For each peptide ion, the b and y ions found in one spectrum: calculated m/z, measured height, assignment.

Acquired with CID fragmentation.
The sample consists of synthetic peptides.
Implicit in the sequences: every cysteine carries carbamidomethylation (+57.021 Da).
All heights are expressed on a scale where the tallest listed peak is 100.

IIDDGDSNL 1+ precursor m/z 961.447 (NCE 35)
#1 333.177, Intensität 3 = y3
#2 342.202, Intensität 1 = b3
#3 448.204, Intensität 4 = y4
#4 457.229, Intensität 10 = b4
#5 505.225, Intensität 6 = y5
#6 514.251, Intensität 4 = b5
#7 620.252, Intensität 40 = y6
#8 629.278, Intensität 55 = b6
#9 716.310, Intensität 61 = b7
#10 735.279, Intensität 47 = y7
#11 830.353, Intensität 100 = b8
#12 848.363, Intensität 10 = y8

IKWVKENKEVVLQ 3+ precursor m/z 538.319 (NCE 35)
#1 242.186, Intensität 7 = b2
#2 260.160, Intensität 6 = y2
#3 264.171, Intensität 1 = b4^2
#4 328.218, Intensität 1 = b5^2
#5 358.221, Intensität 1 = y6^2
#6 359.229, Intensität 7 = y3
#7 392.739, Intensität 1 = b6^2
#8 415.243, Intensität 1 = y7^2
#9 428.266, Intensität 2 = b3
#10 449.761, Intensität 1 = b7^2
#11 458.297, Intensität 1 = y4
#12 479.764, Intensität 1 = y8^2
#13 513.808, Intensität 1 = b8^2
#14 543.811, Intensität 1 = y9^2
#15 578.330, Intensität 3 = b9^2
#16 587.340, Intensität 1 = y5
#17 593.346, Intensität 6 = y10^2
#18 627.864, Intensität 8 = b10^2
#19 655.429, Intensität 1 = b5
#20 677.398, Intensität 30 = b11^2
#21 686.385, Intensität 100 = y11^2
#22 715.435, Intensität 4 = y6
#23 733.940, Intensität 96 = b12^2
#24 750.433, Intensität 5 = y12^2
#25 784.472, Intensität 1 = b6
#26 829.478, Intensität 1 = y7
#27 898.515, Intensität 1 = b7
#28 958.520, Intensität 1 = y8
#29 1026.609, Intensität 1 = b8
#30 1086.615, Intensität 1 = y9
#31 1155.652, Intensität 1 = b9
#32 1185.684, Intensität 1 = y10
#33 1254.720, Intensität 1 = b10

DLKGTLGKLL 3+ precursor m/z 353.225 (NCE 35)
#1 132.102, Intensität 3 = y1
#2 179.110, Intensität 1 = b3^2
#3 187.144, Intensität 1 = y3^2
#4 215.655, Intensität 7 = y4^2
#5 229.118, Intensität 8 = b2
#6 245.186, Intensität 2 = y2
#7 258.145, Intensität 6 = b5^2
#8 272.197, Intensität 23 = y5^2
#9 314.687, Intensität 12 = b6^2
#10 322.721, Intensität 1 = y6^2
#11 343.198, Intensität 1 = b7^2
#12 357.213, Intensität 1 = b3
#13 373.281, Intensität 3 = y3
#14 407.245, Intensität 3 = b8^2
#15 414.235, Intensität 1 = b4
#16 415.279, Intensität 24 = y8^2
#17 430.302, Intensität 100 = y4
#18 463.787, Intensität 6 = b9^2
#19 471.821, Intensität 3 = y9^2
#20 515.282, Intensität 27 = b5
#21 543.386, Intensität 6 = y5
#22 628.366, Intensität 2 = b6
#23 685.388, Intensität 1 = b7
#24 701.456, Intensität 1 = y7
#25 813.483, Intensität 1 = b8

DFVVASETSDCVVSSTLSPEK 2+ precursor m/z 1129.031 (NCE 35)
#1 362.171, Intensität 4 = b3
#2 373.208, Intensität 34 = y3
#3 460.240, Intensität 35 = y4
#4 461.239, Intensität 15 = b4
#5 532.277, Intensität 9 = b5
#6 573.324, Intensität 8 = y5
#7 619.309, Intensität 7 = b6
#8 661.319, Intensität 1 = y12^2
#9 674.372, Intensität 19 = y6
#10 748.351, Intensität 7 = b7
#11 755.359, Intensität 1 = y14^2
#12 761.404, Intensität 25 = y7
#13 848.436, Intensität 100 = y8
#14 849.399, Intensität 53 = b8
#15 863.396, Intensität 3 = y16^2
#16 898.915, Intensität 2 = y17^2
#17 936.431, Intensität 6 = b9
#18 947.504, Intensität 44 = y9
#19 948.449, Intensität 33 = y18^2
#20 997.983, Intensität 3 = y19^2
#21 1046.573, Intensität 13 = y10
#22 1051.458, Intensität 11 = b10
#23 1071.517, Intensität 3 = y20^2
#24 1206.604, Intensität 25 = y11
#25 1211.489, Intensität 7 = b11
#26 1310.557, Intensität 15 = b12
#27 1321.630, Intensität 30 = y12
#28 1408.662, Intensität 30 = y13
#29 1409.625, Intensität 64 = b13
#30 1496.657, Intensität 9 = b14
#31 1509.710, Intensität 31 = y14
#32 1583.689, Intensität 5 = b15
#33 1638.753, Intensität 9 = y15
#34 1684.737, Intensität 3 = b16
#35 1725.785, Intensität 16 = y16
#36 1796.822, Intensität 9 = y17
#37 1797.821, Intensität 21 = b17
#38 1884.853, Intensität 29 = b18
#39 1895.890, Intensität 2 = y18
#40 1981.906, Intensität 1 = b19
#41 1994.959, Intensität 1 = y19

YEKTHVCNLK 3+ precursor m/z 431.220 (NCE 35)
#1 147.113, Intensität 4 = y1
#2 211.108, Intensität 1 = b3^2
#3 260.197, Intensität 2 = y2
#4 261.632, Intensität 1 = b4^2
#5 267.639, Intensität 1 = y4^2
#6 293.113, Intensität 17 = b2
#7 317.173, Intensität 15 = y5^2
#8 330.161, Intensität 12 = b5^2
#9 374.240, Intensität 3 = y3
#10 379.695, Intensität 3 = b6^2
#11 385.703, Intensität 9 = y6^2
#12 421.208, Intensität 1 = b3
#13 436.226, Intensität 5 = y7^2
#14 459.711, Intensität 1 = b7^2
#15 500.274, Intensität 100 = y8^2
#16 516.732, Intensität 12 = b8^2
#17 522.256, Intensität 2 = b4
#18 534.270, Intensität 27 = y4
#19 564.795, Intensität 65 = y9^2
#20 573.274, Intensität 27 = b9^2
#21 633.339, Intensität 21 = y5
#22 659.315, Intensität 8 = b5
#23 758.383, Intensität 1 = b6
#24 770.398, Intensität 3 = y6
#25 871.445, Intensität 4 = y7
#26 918.414, Intensität 1 = b7
#27 999.540, Intensität 1 = y8
#28 1032.457, Intensität 1 = b8

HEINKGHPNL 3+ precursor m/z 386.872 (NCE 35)
#1 132.102, Intensität 2 = y1
#2 134.058, Intensität 1 = b2^2
#3 190.600, Intensität 1 = b3^2
#4 246.145, Intensität 1 = y2
#5 247.622, Intensität 1 = b4^2
#6 267.109, Intensität 6 = b2
#7 269.143, Intensität 1 = y5^2
#8 333.190, Intensität 1 = y6^2
#9 340.180, Intensität 1 = b6^2
#10 343.198, Intensität 100 = y3
#11 380.193, Intensität 19 = b3
#12 408.709, Intensität 89 = b7^2
#13 446.754, Intensität 2 = y8^2
#14 457.236, Intensität 2 = b8^2
#15 480.257, Intensität 1 = y4
#16 494.236, Intensität 2 = b4
#17 511.275, Intensität 4 = y9^2
#18 514.257, Intensität 45 = b9^2
#19 537.278, Intensität 3 = y5
#20 622.331, Intensität 1 = b5
#21 665.373, Intensität 1 = y6
#22 679.352, Intensität 2 = b6
#23 816.411, Intensität 1 = b7